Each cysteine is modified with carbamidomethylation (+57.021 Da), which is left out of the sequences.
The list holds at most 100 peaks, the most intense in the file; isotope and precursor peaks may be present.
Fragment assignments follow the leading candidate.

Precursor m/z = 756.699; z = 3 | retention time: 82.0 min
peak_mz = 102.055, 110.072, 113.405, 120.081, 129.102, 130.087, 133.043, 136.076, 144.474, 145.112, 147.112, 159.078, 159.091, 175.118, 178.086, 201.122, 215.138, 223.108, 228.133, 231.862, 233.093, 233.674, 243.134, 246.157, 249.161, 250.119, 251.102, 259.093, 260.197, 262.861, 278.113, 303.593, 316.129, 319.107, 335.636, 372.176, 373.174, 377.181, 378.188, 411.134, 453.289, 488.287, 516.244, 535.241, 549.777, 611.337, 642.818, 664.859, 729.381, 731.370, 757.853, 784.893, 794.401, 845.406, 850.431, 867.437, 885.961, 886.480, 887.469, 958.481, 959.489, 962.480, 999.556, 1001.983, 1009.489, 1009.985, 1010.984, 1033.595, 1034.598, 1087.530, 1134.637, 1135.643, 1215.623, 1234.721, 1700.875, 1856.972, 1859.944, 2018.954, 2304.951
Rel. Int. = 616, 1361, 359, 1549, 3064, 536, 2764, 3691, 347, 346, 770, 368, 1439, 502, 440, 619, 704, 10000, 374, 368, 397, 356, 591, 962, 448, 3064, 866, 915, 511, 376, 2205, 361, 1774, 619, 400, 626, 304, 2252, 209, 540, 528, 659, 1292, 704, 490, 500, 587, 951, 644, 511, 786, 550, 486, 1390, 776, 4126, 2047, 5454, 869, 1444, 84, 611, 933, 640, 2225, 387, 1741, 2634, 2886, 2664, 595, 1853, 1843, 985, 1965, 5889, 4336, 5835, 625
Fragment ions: y(1) +R = 175.12, y(2) +A = 246.16, y(4) +IE = 488.29, y(6) +NE = 731.37, y(7) +N = 845.41, y(8) +L = 958.48, y(9) +E = 1087.53, y(10) +K = 1215.62, y(11) 2+ +L = 664.86, y(12) 2+ +E = 729.38, y(14) 2+ +LE = 850.43, y(15) 2+ +A = 885.96, y(17) 2+ +CS = 1009.49, b(2) +SY = 251.10, b(3) +C = 411.13, y(13)-H2O 2+ = 784.89, b(2)-H2O = 233.09, a(2) = 223.11, int(CSA) = 319.11, int(LEE) = 372.18, imm(E) = 102.06, imm(C(cam)) = 133.04, imm(Y) = 136.08, y(8) 13C = 959.49, y(17) 2+ 13C = 1009.99
First choice: SYCSALEELKELNNEIEAR (secure)
Elemental formula: C95H154N26O36S
Matched intensity: 34%
Protein: AT22944p (tous, Q8IHA3)
Position in protein: 738-756
Species: Drosophila melanogaster
Observed mass: 2267.075 Da

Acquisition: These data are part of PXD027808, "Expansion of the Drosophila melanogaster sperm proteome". The sample was prepared from Drosophila melanogaster. For digestion, trypsin was used. The instrument used was Q Exactive.